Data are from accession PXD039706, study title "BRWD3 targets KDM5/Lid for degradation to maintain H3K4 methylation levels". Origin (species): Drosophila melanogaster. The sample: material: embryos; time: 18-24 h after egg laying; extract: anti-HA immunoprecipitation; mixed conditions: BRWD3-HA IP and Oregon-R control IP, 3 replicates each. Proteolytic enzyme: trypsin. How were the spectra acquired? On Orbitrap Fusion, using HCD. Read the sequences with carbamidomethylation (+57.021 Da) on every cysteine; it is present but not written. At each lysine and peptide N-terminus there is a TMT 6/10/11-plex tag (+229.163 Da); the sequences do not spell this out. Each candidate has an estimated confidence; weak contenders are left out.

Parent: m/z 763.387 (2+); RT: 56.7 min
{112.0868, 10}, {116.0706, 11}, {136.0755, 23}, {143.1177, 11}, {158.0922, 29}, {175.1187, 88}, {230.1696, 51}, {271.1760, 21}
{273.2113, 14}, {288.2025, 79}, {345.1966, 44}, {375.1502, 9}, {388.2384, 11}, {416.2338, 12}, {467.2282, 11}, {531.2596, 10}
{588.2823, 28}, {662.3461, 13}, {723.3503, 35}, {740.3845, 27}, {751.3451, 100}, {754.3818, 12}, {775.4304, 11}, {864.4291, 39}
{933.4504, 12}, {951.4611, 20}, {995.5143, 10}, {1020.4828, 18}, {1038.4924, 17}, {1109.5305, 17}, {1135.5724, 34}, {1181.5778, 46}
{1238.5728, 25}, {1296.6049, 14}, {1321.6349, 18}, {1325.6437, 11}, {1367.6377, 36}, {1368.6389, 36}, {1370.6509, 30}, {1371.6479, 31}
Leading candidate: DAS[+27.9949]GYISSAELR
Posterior probability: 90%
Not ruled out: n/a
Modifications: formylation on S3
Calculated monoisotopic mass: 1524.7623 Da
Bond coverage: 11 of 11
Protein: Myosin-2 essential light chain (Mlc-c, P54357)
Protein positions: 95-106
Protein's organism: Drosophila melanogaster
What each peak is: b5 (751.35), y1 (175.12), y2 (288.20), cleaved tag (230.17), y11 (1181.58), b1 (345.20), b6 (864.43), a5 (723.35), y1-NH3 (158.09), b4 (588.28), b10 (1238.57), imm(Y) (136.08), y2-NH3 (271.18), b7 (951.46), b8-H2O (1020.48), b9 (1109.53), b8 (1038.49), y6 (662.35), precursor-H2O++ (754.38), b2 (416.23), b7-H2O (933.45), a2 (388.24), y7 (775.43), y9 (995.51), imm(R-NH3) (112.09), b3 (531.26), internal SSAE (375.15)